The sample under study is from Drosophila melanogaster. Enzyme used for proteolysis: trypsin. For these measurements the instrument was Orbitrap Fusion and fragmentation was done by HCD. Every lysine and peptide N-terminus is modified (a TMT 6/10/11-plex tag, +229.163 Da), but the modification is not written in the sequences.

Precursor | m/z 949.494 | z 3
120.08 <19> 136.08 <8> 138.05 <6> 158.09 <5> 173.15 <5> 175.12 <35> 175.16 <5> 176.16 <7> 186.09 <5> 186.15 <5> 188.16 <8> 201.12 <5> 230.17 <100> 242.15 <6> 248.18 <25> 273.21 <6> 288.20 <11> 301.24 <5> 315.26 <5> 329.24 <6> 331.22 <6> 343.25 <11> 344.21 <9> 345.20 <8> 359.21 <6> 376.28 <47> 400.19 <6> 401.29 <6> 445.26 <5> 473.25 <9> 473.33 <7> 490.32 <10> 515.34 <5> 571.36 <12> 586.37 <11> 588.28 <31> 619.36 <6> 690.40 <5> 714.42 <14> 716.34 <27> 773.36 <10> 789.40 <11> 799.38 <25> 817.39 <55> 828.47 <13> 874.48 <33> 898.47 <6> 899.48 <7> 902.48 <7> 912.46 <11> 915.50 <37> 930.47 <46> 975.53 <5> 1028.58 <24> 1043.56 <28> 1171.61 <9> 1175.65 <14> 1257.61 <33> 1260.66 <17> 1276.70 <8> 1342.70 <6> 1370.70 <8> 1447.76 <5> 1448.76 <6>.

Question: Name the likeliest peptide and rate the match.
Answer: NEDQTILQNNGNTFLSNGAGQIIR, 0.99

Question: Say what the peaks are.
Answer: 175.12 y1 | 288.20 y2 | 401.29 y3 | 586.37 y5 | 714.42 y7 | 828.47 y8 | 915.50 y9 | 1028.58 y10 | 1175.65 y11 | 1276.70 y12 | 1447.76 y14 | 344.21 b1 | 473.25 b2 | 588.28 b3 | 716.34 b4 | 817.39 b5 | 930.47 b6 | 1043.56 b7 | 1171.61 b8 | 158.09 y1-17 | 898.47 y9-17 | 799.38 b5-18 | 912.46 b6-18 | 445.26 a2 | 789.40 a5 | 902.48 a6 | 186.09 internal GQ | 201.12 internal LS | 242.15 internal LQ | 120.08 imm. F | 230.17 tag ion | 1448.76 y14 isotope

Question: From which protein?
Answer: RH52661p (Bbd, Q8IGD1), residues 34 to 57; the same sequence is also encoded elsewhere (other genes: 2).

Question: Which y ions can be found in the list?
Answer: y1, y2, y3, y5, y7, y8, y9, y10, y11, y12 and y14.

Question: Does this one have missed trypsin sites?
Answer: Missed sites: 0.

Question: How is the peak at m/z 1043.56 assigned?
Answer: The signal at m/z 1043.56 is annotated b7: the first 7 residues (NEDQTIL), charge 1+.